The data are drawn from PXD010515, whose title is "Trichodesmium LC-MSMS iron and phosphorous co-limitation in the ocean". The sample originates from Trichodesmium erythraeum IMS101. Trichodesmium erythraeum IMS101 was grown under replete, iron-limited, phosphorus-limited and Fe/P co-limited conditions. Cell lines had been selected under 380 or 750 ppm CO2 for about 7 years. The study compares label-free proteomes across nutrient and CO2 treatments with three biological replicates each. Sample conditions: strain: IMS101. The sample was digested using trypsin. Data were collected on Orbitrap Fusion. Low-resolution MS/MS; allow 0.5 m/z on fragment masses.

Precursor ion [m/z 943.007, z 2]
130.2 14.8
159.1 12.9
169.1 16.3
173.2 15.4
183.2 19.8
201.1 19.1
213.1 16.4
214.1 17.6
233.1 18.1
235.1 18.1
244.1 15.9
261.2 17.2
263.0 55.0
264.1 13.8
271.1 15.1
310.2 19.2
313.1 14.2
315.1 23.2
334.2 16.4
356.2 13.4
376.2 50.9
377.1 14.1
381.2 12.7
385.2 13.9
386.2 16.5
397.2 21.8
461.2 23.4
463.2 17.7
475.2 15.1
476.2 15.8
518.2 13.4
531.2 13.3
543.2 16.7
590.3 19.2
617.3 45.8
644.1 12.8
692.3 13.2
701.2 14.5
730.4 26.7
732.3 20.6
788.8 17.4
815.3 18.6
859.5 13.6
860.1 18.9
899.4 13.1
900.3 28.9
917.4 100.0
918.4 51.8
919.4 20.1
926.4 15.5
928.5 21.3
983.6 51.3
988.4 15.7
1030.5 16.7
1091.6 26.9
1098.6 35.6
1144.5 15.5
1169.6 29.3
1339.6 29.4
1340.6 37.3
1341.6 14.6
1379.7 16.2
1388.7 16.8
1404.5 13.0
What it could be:
#1 DFLVAPVLLPQSETNGGK | 0.99
Elemental formula: C85H137N21O27
Calculated mass: 1883.9993 Da
Explained intensity: 33%
Taxon: Trichodesmium erythraeum
Precursor neutral mass: 1883.999 Da
Residues the ladder does not order: D1-F2, P6-L8, P10-Q11, S12-E13, T14-N15, G16-K18
Peaks accounted for: 235.1 a2; 244.1 y3-17; 261.2 y3; 263.0 b2; 376.2 b3; 377.1 b3 iso1; 475.2 b4; 476.2 y5; 518.2 a5; 692.3 y7; 899.4 y9-18; 900.3 y9-17; 917.4 y9; 918.4 y9 iso1; 1030.5 y10; 1339.6 y13